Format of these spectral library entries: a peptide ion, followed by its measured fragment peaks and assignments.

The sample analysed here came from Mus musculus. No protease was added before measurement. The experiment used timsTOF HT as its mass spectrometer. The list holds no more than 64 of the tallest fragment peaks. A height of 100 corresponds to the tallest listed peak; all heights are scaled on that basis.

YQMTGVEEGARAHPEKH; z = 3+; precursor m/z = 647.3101
258.078; 3
260.103; 4
275.102; 6 <b2-17>
284.169; 7 <y2>
292.128; 22 <b2>
355.195; 8 <int(PEK)>
355.201; 3
443.244; 3
474.255; 3
510.268; 10 <y4>
514.145; 4
530.051; 4
530.229; 3
566.288; 4 <y10^2>
566.322; 3
572.613; 3
574.293; 3
582.913; 3
586.948; 5
587.280; 13
592.954; 6 <y16^3>
599.796; 3
601.112; 3
610.076; 3
612.530; 3
617.758; 3
624.528; 4
628.117; 5
630.289; 4
630.808; 9 <y11^2>
635.631; 3
636.297; 6
638.255; 3
641.631; 13 <precursor-17^3>
642.294; 3
642.841; 3
682.345; 4
708.850; 17 <y13^2>
725.372; 3
747.369; 7
757.882; 3
759.379; 26 <y14^2>
759.880; 31 <y14^2 13C>
770.130; 3
803.378; 4
806.887; 3
815.889; 7 <y15-18^2>
816.390; 9 <y15-17^2>
824.898; 100 <y15^2>
841.394; 3
856.923; 3
878.293; 3
880.401; 3
880.419; 6 <y16-17^2>
880.917; 8 <y16-17^2 13C>
880.944; 4
884.425; 4
888.928; 7 <y16^2>
889.954; 3
892.922; 3 <b16^2>
894.422; 3
897.500; 3
1029.252; 3
1133.531; 3
Confidence: very strong

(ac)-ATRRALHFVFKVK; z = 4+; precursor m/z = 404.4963
197.161; 5
246.182; 6 <y2>
247.141; 5
256.167; 13
274.175; 8
285.682; 6
286.045; 7
286.673; 6
299.673; 26 <b5^2>
309.181; 7
312.695; 9
342.222; 17
342.725; 22
347.191; 7
351.642; 5
354.222; 9
356.216; 29 <b6^2>
356.227; 8
358.136; 5
365.728; 7
374.276; 16 <y3>
375.239; 33 <int(VFK)>
402.233; 15
410.748; 81
415.736; 5 <b7-18^2>
416.234; 27 <b7-17^2>
416.750; 16
421.766; 6
424.748; 100 <b7^2>
463.936; 7
474.308; 17 <int(VFKV)>
476.286; 8
476.786; 8
484.283; 70
489.766; 6 <b8-17^2>
490.289; 7 <b12^3>
497.793; 9
498.282; 27 <b8^2>
521.340; 15 <y4>
521.350; 10
523.836; 7
530.333; 6
533.812; 6
533.819; 6
539.326; 8
540.302; 10
547.323; 10
547.817; 7 <b9^2>
548.322; 15
553.334; 7
581.318; 6 <b5-17>
598.344; 6 <b5>
607.357; 14
620.412; 6 <y5>
621.423; 7
630.360; 6
642.420; 6
666.405; 12
667.417; 7
685.905; 6
694.409; 33 <b6-17>
695.433; 9
711.423; 15 <b6>
718.418; 8
Confidence: very strong